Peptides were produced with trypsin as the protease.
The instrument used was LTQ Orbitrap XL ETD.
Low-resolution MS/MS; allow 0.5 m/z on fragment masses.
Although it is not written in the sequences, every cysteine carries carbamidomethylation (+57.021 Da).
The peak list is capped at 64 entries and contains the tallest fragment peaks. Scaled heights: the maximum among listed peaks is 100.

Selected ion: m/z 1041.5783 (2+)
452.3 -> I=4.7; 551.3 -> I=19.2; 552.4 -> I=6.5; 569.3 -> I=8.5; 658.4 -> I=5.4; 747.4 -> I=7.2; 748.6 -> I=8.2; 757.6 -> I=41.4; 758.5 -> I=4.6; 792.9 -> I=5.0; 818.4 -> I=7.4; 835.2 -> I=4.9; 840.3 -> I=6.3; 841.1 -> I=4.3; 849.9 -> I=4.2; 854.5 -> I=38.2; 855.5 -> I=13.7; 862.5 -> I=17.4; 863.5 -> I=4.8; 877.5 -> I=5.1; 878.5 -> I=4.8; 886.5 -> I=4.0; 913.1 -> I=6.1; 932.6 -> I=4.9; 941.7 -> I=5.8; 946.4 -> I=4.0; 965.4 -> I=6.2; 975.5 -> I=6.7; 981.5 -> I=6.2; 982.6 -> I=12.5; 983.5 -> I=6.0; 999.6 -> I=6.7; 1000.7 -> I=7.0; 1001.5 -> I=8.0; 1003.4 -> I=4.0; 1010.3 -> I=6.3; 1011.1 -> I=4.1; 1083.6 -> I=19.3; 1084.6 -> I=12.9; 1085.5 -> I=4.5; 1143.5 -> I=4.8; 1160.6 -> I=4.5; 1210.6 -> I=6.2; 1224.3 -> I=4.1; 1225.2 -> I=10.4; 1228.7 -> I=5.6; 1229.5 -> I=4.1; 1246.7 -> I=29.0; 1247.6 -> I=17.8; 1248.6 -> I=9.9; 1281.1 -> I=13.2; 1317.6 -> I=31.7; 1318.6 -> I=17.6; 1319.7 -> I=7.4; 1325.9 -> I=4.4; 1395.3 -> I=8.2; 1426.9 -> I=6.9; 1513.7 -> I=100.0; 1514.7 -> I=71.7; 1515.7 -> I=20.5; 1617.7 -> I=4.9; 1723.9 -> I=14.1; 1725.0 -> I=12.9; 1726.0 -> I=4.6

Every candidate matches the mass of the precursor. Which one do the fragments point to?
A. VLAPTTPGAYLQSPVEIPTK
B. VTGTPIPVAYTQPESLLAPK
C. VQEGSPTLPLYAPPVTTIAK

Pick B, VTGTPIPVAYTQPESLLAPK.

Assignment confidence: 99%
Annotated peaks: 551.3 [b6-H2O]; 552.4 [b6-H2O isotope]; 569.3 [b6]; 747.4 [b8-H2O]; 748.6 [y14-H2O(2+)]; 757.6 [y14(2+) or y7]; 818.4 [b9-H2O]; 854.5 [y8]; 855.5 [y8 isotope]; 862.5 [y16(2+)]; 913.1 [y17(2+)]; 941.7 [y18(2+)]; 965.4 [y9-NH3]; 981.5 [b10-H2O]; 982.6 [y9]; 983.5 [y9 isotope]; 999.6 [b10]; 1083.6 [y10]; 1084.6 [y10 isotope]; 1210.6 [b12-H2O]; 1246.7 [y11]; 1247.6 [y11 isotope]; 1317.6 [y12]; 1318.6 [y12 isotope]; 1513.7 [y14]; 1514.7 [y14 isotope]; 1723.9 [y16]; 1725.0 [y16 isotope]